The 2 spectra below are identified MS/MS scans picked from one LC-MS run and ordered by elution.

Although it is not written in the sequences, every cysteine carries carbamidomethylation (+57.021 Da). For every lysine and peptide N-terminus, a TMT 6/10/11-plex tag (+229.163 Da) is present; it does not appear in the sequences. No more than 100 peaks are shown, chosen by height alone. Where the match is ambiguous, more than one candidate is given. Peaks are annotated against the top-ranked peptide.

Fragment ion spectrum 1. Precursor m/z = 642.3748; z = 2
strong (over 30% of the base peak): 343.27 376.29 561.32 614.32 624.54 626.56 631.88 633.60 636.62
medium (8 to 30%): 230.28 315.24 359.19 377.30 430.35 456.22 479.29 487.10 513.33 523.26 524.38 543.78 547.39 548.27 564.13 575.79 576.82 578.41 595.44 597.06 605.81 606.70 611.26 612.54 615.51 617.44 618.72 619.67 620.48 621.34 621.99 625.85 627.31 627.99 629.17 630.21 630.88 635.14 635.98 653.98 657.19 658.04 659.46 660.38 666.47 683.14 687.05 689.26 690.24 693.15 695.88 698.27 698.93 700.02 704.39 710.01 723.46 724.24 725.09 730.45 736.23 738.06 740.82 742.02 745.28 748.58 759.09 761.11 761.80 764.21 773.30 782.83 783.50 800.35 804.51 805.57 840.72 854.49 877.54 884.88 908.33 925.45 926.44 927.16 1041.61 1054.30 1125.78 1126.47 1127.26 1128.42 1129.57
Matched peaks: 376.29 = y1, 523.26 = y2, 636.62 = y3, 723.46 = y4, 854.49 = y5, 925.45 = y6, 359.19 = b1, 430.35 = b2, 561.32 = b3, 908.33 = b6, 633.60 = prec-18^2, 377.30 = y1 iso1, 926.44 = y6 iso1
Sequence: EAMSLFK (prob. 85%)
Mods: only the fixed ones
Error: -0.8 ppm
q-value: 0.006

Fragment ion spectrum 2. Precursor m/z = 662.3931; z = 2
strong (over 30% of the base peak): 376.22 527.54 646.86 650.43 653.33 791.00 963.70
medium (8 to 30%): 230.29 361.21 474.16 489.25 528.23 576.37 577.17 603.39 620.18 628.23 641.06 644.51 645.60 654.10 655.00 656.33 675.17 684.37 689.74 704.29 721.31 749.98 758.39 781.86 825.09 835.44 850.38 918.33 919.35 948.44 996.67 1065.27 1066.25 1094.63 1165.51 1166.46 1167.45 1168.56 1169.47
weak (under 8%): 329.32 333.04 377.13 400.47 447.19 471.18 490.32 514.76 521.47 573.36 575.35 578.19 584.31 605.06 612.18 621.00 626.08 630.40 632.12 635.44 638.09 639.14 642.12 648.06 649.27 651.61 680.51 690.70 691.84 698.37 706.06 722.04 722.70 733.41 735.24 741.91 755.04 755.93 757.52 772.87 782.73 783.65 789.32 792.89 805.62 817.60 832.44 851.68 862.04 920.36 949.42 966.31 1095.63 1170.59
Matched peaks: 376.22 = y1, 489.25 = y2, 620.18 = y3, 721.31 = y4, 850.38 = y5, 963.70 = y6, 361.21 = b1, 474.16 = b2, 704.29 = b4, 835.44 = b5, 948.44 = b6, 832.44 = y5-18, 333.04 = a1, 575.35 = a3, 603.39 = b3 or y3-17, 653.33 = prec-18^2, 377.13 = y1 iso1, 490.32 = y2 iso1, 949.42 = b6 iso1
Sequence: MLETMIK (prob. 90%)
Mods: only the fixed ones
Error: +0.7 ppm
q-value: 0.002

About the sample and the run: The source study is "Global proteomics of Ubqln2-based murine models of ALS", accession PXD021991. Species listed for the study: Homo sapiens and Mus musculus. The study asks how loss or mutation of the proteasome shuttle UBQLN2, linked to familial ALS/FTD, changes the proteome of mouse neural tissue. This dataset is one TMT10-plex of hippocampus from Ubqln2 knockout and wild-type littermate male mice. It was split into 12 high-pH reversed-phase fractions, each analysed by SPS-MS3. The sample: material: hippocampus; tmt channels: Ubqln2 knockout and wild type littermates mixed; method: TMT10-plex SPS-MS3, Orbitrap Fusion; fraction: 3. Cleaved with trypsin. Tandem mass spectra were obtained by CID. Expect fragment mass errors of up to 0.5 m/z.